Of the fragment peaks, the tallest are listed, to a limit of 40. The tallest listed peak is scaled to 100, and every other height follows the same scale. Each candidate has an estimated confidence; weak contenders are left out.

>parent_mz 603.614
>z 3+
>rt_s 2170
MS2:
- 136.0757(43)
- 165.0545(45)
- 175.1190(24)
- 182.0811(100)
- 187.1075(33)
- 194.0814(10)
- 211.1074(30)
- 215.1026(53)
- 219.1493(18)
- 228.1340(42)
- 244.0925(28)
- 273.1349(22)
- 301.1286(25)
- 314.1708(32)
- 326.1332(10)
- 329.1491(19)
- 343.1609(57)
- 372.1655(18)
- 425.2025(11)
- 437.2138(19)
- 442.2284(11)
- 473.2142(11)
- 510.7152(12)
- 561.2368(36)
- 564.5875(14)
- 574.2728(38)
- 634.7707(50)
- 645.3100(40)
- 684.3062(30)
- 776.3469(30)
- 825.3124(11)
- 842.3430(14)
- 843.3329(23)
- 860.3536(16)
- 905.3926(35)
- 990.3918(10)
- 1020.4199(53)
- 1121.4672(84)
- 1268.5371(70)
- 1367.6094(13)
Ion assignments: 175.1190 y_1; 437.2138 y_3; 574.2728 y_4; 645.3100 y_5; 776.3469 y_6; 905.3926 y_7; 1020.4199 y_8; 510.7152 y_8(2+); 1121.4672 y_9; 561.2368 y_9(2+); 1268.5371 y_10; 634.7707 y_10(2+); 1367.6094 y_11; 684.3062 y_11(2+); 228.1340 b_2; 343.1609 b_3; 442.2284 b_4; 211.1074 b_2-NH3; 326.1332 b_3-NH3; 425.2025 b_4-NH3; 187.1075 int. DV-CO; 215.1026 int. DV; 244.0925 int. QD; 314.1708 int. DVV
Call: VQDVVFTDEMAHFDR
Confidence in the match: 99%
Modifications: none | Bonds covered: 12 of 14 | Order taken from the database: V1-Q2, F13-D14

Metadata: Sampled organism(s): Homo sapiens. MS2 fragmentation method: HCD.